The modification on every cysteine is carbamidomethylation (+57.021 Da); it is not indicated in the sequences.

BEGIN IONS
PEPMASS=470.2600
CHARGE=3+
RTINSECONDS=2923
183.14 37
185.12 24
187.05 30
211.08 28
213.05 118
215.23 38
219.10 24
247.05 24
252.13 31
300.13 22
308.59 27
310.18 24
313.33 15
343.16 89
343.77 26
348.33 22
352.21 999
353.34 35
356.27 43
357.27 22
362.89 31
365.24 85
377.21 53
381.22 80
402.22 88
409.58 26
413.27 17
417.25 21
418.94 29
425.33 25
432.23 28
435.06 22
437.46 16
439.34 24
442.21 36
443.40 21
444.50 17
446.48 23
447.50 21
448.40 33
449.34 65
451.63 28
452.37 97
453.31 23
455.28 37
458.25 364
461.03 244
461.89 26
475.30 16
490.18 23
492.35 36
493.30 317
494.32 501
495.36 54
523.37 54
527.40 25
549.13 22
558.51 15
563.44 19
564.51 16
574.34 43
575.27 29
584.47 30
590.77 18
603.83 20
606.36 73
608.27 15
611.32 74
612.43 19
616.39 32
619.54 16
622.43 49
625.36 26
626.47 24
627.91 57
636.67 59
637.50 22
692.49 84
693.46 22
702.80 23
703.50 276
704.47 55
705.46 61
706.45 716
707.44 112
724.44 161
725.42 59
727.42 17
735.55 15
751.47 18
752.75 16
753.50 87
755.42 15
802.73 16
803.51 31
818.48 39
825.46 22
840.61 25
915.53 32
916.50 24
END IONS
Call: R(+10)DVLPDPIHNSK(+8) 0.99
Molecular formula: C48[13C]12H99N13[15N]6O19
Calculated mass: 1407.7589 Da
Precursor mass error: -0.5 ppm
Matched intensity: 56%
Backbone bonds with an ion: 7 of 11
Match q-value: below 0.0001
Observed mass: 1407.758 Da
Assignments: 352.21 (y6(2+)) | 356.27 (y3) | 381.22 (b3) | 402.22 (b7(2+)) | 458.25 (y8(2+)) | 493.30 (y4) | 494.32 (b4) | 495.36 (b4+i) | 574.34 (b5-NH3) | 606.36 (y5) | 703.50 (y6) | 704.47 (y6+i) | 706.45 (b6) | 707.44 (b6+i) | 803.51 (b7) | 818.48 (y7) | 915.53 (y8)

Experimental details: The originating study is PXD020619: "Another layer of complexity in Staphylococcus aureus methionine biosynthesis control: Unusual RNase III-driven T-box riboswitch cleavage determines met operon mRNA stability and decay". The sample analysed here came from Staphylococcus aureus subsp. aureus str. Newman. The digestion used trypsin. Fragmentation: CID. Fragment masses are of low resolution, good to about 0.5 m/z.